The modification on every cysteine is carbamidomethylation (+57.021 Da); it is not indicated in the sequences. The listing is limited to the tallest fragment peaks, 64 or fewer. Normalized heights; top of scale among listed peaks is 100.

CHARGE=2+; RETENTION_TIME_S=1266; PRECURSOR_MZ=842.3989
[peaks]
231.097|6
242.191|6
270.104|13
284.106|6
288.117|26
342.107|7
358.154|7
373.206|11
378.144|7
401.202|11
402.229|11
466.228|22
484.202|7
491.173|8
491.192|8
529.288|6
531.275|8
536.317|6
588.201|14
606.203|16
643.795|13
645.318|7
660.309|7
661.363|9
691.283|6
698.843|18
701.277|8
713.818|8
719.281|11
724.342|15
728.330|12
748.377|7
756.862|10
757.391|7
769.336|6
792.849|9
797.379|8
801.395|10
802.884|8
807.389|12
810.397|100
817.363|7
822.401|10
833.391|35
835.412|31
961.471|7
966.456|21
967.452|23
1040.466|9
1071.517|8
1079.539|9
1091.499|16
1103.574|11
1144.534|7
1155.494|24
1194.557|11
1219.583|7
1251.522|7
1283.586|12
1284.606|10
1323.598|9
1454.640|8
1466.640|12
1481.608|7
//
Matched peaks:
  466.23 y(4)
  822.40 y(7) +VQE
  1040.47 y(8) +W[Dioxidation]
  1155.49 y(9) +D
  1283.59 y(10) +K
  698.84 y(11)++ +L
  288.12 b(3) +ATD
  401.20 b(4) +L
  529.29 b(5) +K
  961.47 b(8) +DW[Dioxidation]V
  660.31 b(11)++ +QET
  1466.64 b(12) +M[Oxidation]
  769.34 b(13)++ +A
  531.28 y(5)-CH4SO
  1091.50 y(9)-CH4SO
  1219.58 y(10)-CH4SO
  270.10 b(3)-H2O
  1071.52 b(9)-H2O
  373.21 a(4)
  810.40 precursor-CH4SO++
  833.39 precursor-H2O++
Potential peptides:
* ATDLKDW[Dioxidation]VQETM[Oxidation]AK: fairly high
Modified residues: dioxidation on W7 and oxidation on M12
Molecular formula: C71H114N18O27S
Monoisotopic mass: 1682.7822 Da
Precursor mass error: +0.7 ppm
Cleavages seen: 10 of 13
Precursor neutral mass: 1682.783 Da
Residues the ladder does not order: A1-D3, Q9-E10

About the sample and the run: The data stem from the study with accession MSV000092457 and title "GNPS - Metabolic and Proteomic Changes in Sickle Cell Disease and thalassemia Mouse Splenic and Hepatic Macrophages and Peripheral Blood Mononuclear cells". The biological source of the sample is Mus musculus. Proteolysis was carried out with trypsin. What were the spectra measured on? timsTOF Pro 2.